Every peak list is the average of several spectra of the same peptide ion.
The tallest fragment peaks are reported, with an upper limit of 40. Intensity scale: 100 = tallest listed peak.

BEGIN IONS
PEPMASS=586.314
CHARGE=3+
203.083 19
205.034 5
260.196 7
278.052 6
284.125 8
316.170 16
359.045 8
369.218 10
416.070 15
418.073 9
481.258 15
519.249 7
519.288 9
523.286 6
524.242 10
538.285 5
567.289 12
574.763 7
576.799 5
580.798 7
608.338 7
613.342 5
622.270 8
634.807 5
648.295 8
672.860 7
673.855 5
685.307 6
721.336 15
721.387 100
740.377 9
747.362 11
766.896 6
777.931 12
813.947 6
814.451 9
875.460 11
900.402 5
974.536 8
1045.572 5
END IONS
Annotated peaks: 519.249 = y4; 648.295 = y5; 747.362 = y6; 875.460 = y7; 974.536 = y8; 1045.572 = y9; 523.286 = y9^2; 608.338 = y11^2; 672.860 = y12^2; 721.387 = y13^2; 481.258 = y13^3; 777.931 = y14^2; 203.083 = b2; 316.170 = b3; 284.125 = int PEG
Top candidate: MAIPEGLAVKVEENTR - confident, 99%
Explained intensity: 55%
Cleavages seen: 10 of 15
Residues the ladder does not order: M1-A2, G6-L7, E13-R16

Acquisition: The sample originates from Zea mays. Fragmentation = CID.